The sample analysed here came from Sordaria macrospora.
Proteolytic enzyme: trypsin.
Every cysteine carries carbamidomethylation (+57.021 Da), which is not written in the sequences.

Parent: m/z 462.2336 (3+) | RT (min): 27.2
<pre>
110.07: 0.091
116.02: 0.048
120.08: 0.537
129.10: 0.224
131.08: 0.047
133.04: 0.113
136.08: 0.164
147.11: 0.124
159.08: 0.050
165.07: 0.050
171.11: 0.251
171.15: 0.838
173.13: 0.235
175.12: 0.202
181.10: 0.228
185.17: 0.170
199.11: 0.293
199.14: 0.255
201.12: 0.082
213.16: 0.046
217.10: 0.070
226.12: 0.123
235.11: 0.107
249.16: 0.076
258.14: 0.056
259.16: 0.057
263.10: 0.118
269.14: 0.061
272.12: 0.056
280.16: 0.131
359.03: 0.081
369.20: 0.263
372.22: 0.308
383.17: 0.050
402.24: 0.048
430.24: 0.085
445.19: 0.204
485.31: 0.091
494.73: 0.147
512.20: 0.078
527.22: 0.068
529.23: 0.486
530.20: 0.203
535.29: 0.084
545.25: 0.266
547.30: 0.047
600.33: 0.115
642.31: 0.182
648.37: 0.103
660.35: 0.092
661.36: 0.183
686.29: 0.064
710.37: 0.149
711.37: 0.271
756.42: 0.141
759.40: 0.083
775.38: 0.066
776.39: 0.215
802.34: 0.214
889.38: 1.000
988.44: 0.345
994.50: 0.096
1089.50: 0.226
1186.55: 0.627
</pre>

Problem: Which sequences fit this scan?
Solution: VVPTVSCLCGHR
Conf.: confident

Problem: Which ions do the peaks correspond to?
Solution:
889.38 → y7
171.15 → a2
1186.55 → y10
529.23 → y4
988.44 → y8
199.11 → internal PT
545.25 → y9(2+)
369.20 → y3
199.14 → b2
171.11 → internal PT-28
173.13 → internal TV-28
181.10 → internal PT-18
1089.50 → y9
802.34 → y6
445.19 → y7(2+)
175.12 → y1
642.31 → y5
494.73 → y8(2+)
133.04 → imm C(cam)
110.07 → imm H
201.12 → internal TV
Probable second peptide in the scan: AHSSM(ox)VGVDLPQK (3+), giving y1 147.11, y3 372.22, b4 383.17, y4 485.31, b5 530.20, y5 600.33, b7 686.29, y7 756.42